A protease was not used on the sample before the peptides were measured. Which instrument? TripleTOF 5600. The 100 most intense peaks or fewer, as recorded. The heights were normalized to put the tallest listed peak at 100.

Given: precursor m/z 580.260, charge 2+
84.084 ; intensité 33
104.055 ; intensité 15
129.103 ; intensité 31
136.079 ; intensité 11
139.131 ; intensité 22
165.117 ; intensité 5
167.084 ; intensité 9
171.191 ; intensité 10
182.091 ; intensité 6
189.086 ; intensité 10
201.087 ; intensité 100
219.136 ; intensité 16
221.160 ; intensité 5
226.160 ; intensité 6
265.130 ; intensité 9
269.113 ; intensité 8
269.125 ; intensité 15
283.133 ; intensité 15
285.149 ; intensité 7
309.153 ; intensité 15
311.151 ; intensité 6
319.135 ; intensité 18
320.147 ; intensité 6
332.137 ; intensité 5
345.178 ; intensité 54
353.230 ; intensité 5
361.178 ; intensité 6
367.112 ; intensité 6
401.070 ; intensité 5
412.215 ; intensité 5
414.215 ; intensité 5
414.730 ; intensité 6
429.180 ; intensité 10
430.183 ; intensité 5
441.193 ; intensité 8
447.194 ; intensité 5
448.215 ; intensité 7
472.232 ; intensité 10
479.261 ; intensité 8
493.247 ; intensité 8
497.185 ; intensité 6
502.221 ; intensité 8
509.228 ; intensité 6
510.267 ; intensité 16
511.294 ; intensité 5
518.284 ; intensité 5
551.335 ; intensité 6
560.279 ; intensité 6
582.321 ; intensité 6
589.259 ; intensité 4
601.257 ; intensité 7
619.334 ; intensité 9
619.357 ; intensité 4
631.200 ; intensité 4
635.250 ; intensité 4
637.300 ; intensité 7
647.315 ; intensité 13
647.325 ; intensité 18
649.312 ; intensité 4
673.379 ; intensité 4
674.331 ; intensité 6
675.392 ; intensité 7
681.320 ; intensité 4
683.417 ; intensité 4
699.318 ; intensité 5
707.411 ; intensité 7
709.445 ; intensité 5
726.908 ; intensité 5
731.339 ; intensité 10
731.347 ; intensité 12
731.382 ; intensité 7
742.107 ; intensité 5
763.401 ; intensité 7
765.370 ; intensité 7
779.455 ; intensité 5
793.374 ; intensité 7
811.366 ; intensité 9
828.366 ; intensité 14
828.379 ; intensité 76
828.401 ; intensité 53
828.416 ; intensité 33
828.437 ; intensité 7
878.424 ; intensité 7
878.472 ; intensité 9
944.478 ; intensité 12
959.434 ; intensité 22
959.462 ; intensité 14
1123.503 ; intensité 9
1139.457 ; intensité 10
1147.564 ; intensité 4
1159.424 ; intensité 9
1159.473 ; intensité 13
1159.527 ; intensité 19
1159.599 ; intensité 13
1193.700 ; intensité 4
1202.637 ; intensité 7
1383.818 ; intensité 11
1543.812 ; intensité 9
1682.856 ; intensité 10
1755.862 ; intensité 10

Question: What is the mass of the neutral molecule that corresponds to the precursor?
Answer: 1158.505 Da, which is the difference m/z − 1.00728 multiplied by 2.

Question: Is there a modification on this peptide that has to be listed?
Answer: Nope.

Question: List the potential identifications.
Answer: AEMPGNLQHY, confident

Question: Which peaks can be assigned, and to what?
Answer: [(104.055, "immonium M"), (201.087, "b2"), (269.125, "int. PGN"), (319.135, "y2"), (429.180, "b4"), (430.183, "b4+i"), (447.194, "y3"), (510.267, "int. PGNLQ"), (560.279, "y4"), (647.325, "int. PGNLQH"), (674.331, "y5"), (731.347, "y6"), (811.366, "y7-NH3"), (828.401, "y7"), (959.434, "y8"), (1159.527, "prec")]